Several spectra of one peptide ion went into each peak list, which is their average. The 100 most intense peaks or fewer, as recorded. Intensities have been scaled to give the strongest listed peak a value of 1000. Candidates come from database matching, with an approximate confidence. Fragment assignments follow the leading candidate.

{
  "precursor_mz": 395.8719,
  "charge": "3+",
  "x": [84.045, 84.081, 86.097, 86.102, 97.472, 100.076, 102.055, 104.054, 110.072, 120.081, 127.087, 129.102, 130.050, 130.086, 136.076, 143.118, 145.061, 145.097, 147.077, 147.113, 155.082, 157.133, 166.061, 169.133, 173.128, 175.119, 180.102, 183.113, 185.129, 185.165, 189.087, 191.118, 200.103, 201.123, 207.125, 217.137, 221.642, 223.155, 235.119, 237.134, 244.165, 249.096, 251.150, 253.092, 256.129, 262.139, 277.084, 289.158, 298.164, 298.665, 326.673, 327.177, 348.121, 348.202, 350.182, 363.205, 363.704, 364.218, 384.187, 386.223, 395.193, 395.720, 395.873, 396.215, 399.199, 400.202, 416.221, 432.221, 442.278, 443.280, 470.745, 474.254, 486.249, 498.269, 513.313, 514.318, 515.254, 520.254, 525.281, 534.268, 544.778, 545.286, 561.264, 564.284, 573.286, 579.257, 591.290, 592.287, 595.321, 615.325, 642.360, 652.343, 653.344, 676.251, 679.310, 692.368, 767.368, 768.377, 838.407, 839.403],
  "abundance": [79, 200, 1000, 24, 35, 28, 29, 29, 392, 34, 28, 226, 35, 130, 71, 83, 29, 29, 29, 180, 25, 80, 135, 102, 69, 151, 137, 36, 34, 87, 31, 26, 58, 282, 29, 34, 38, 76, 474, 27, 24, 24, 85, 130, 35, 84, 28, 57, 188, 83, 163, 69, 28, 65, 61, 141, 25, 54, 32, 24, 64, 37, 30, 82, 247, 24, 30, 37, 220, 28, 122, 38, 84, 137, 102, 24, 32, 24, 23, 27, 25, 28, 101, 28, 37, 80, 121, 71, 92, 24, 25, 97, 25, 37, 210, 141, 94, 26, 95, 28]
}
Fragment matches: 86.097 (L/I immonium) | 235.119 (b2) | 110.072 (H immonium) | 399.199 (y3) | 129.102 (y1-H2O) | 84.081 (K-NH3 immonium) | 298.164 (y5++) | 147.113 (y1) | 326.673 (y6++) | 498.269 (y4) | 130.086 (y1-NH3) | 253.092 (HD internal) | 591.290 (b6) | 652.343 (y6) | 838.407 (y8) | 767.368 (y7) | 595.321 (y5) | 251.150 (HI internal) | 262.139 (y2) | 298.665 (y5++ M+1) | 157.133 (IA-CO internal) | 223.155 (HI-CO internal) | 592.287 (b6 M+1) | 327.177 (y6++ M+1) | 348.202 (b3) | 200.103 (y3++) | 289.158 (y5-H2O++) | 185.129 (IA internal) | 384.187 (y7++) | 395.873 (precursor+++) | 207.125 (a2) | 127.087 (GP-CO internal) | 839.403 (y8 M+1) | 545.286 (y10++ M+1) | 237.134 (VH internal) | 534.268 (b5) | 768.377 (y7 M+1) | 653.344 (y6 M+1) | 544.778 (y10++) | 155.082 (GP internal) | 400.202 (y3 M+1) | 520.254 (b10++)
Ranked matches:
1. PHIAN[Deamidated]GPVHDK - 0.99
PTMs: deamidation on N5
Calculated monoisotopic mass: 1184.5938 Da
Intensity explained: 58%
Bond coverage: 10 of 10
From protein: Uncharacterized protein YjjI (yjjI, P37342)

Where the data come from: Species of origin: Escherichia coli. The fragmentation method was HCD.